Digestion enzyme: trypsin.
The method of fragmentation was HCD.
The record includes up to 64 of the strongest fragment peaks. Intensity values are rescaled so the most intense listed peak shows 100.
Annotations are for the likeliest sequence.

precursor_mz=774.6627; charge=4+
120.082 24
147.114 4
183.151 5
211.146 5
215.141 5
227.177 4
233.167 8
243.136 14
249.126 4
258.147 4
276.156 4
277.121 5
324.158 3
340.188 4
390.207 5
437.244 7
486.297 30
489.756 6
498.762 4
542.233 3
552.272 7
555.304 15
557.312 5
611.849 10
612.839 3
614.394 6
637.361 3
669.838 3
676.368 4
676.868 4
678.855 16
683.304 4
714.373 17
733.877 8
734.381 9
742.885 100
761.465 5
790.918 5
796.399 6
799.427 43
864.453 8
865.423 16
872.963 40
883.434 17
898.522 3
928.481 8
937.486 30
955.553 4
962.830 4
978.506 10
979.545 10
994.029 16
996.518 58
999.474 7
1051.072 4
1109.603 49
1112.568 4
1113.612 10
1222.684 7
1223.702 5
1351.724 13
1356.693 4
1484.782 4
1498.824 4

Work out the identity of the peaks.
{"147.11": "y1", "276.16": "y2", "486.30": "y4", "614.39": "y5", "761.47": "y6", "898.52": "y7", "955.55": "y8", "1113.61": "y10", "557.31": "y10(2+)", "1356.69": "y12", "678.86": "y12(2+)", "714.37": "y13(2+)", "742.89": "y14(2+)", "799.43": "y15(2+)", "872.96": "y16(2+)", "937.49": "y17(2+)", "994.03": "y18(2+)", "211.15": "b2", "437.24": "b4", "796.40": "b7", "883.43": "b8", "996.52": "b9", "1109.60": "b10", "1222.68": "b11", "1351.72": "b12", "258.15": "y2-H2O", "733.88": "y14-H2O(2+)", "790.92": "y15-NH3(2+)", "864.45": "y16-NH3(2+)", "928.48": "y17-H2O(2+)", "865.42": "b8-H2O", "978.51": "b9-H2O", "183.15": "a2", "215.14": "int. EL-CO", "227.18": "int. LL", "243.14": "int. EL", "249.13": "int. EF-CO", "277.12": "int. EF", "324.16": "int. PPE", "340.19": "int. PEL", "390.21": "int. LEF", "552.27": "int. PPELD", "120.08": "imm(F)", "734.38": "y14-H2O(2+) 13C"}

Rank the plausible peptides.
IPPELDMSLLLEFIGANEGTGHFKPLEK
Chance of being right: 0.90
Could also be: PIPELDMSLLLEFIGANEGTGHFKPLEK, probability 0.10

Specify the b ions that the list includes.
b2, b4, b7, b8, b9, b10, b11 and b12.

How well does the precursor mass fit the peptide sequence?
The calculated value is m/z 774.6585, and the resulting error is +5.4 ppm.

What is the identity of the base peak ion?
At m/z 742.885 the ion is y14(2+), which denotes the last 14 residues (GANEGTGHFKPLEK), charge 2+.

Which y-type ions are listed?
y1, y2, y4, y5, y6, y7, y8, y10, y12, y13, y14, y15, y16, y17 and y18.